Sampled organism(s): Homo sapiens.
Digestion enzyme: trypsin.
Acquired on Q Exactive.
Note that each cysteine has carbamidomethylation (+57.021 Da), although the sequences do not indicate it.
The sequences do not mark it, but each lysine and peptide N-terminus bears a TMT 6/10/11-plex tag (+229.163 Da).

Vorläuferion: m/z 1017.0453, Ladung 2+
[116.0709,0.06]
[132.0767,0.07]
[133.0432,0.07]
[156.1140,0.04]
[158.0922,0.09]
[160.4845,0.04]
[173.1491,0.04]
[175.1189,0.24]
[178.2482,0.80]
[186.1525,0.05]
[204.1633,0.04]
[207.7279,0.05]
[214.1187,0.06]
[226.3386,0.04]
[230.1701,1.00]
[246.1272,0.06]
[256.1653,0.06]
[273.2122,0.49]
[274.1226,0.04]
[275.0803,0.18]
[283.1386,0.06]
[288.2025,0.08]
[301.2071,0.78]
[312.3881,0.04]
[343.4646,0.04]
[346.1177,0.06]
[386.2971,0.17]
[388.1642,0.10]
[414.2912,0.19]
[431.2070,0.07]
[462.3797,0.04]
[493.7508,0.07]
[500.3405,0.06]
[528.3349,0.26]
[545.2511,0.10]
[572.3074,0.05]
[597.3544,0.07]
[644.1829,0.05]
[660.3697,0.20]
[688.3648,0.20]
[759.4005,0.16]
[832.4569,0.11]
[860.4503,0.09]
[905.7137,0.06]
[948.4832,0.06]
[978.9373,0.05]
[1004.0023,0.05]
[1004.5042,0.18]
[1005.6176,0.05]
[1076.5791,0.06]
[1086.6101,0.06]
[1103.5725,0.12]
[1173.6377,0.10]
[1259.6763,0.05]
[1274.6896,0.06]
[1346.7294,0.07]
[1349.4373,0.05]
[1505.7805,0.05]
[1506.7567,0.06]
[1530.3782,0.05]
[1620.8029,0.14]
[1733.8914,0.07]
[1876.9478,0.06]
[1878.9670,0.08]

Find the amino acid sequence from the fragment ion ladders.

Precursor m/z = 1017.0453, charge = 2+, neutral mass = 2032.076 Da.

y series, read from the C-terminus, starting from water plus a proton (19.018):
y1 175.1189: +156.1011 = R
y2 288.2025: +113.0836 = L/I
y? 1086.6101: +798.4076 = a gap, not read here
y? 1173.6377: +87.0276 = S
y? 1274.6896: +101.0519 = T
From the final y ion to the whole peptide (MH+): 758.39 = a gap, not read here

b ladder, read from the N-terminal end, beginning with a proton (1.007):
b1 301.2071: +300.1998 = A with the terminal +229.16
b2 414.2912: +113.0841 = L/I
b3 528.3349: +114.0437 = N
b4 688.3648: +160.0299 = C(+57.02)
b5 759.4005: +71.0357 = A
b6 860.4503: +101.0498 = T
b8 1004.5042: +144.0539 = perhaps G + S (order unknown)
b9 1103.5725: +99.0683 = V

From b 1004.5042, y 1086.6101 and the neutral mass: 57.02 = G
From b 1103.5725, y 288.2025 and the neutral mass: 642.32 = a gap, not read here

Combined: ALNCATSGV{642.32}LR. These steps give only the mass of each gap. Leu and Ile weigh the same, so both are written L.

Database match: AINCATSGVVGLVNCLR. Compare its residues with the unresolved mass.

VGLVNC[Carbamidomethyl] accounts for the 642.32 gap (calc. 642.316).
Calculated mass 2032.076 Da; observed 2032.076 Da.

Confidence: firm, 99%
Annotation:
m/z 175.12: y1
m/z 288.20: y2
m/z 1086.61: y10
m/z 1173.64: y11
m/z 1274.69: y12
m/z 301.21: b1
m/z 414.29: b2
m/z 528.33: b3
m/z 688.36: b4
m/z 759.40: b5
m/z 860.45: b6
m/z 1004.50: b8
m/z 1103.57: b9
m/z 158.09: y1-NH3
m/z 431.21: y3-NH3
m/z 545.25: y4-NH3
m/z 273.21: a1
m/z 386.30: a2
m/z 500.34: a3
m/z 660.37: a4
m/z 832.46: a6
m/z 214.12: internal-VN
m/z 246.13: internal-CL-CO
m/z 256.17: internal-GVV
m/z 274.12: internal-CL
m/z 275.08: internal-NC
m/z 346.12: internal-NCA
m/z 388.16: internal-INC
m/z 133.04: imm(C(cam))
m/z 230.17: tag ion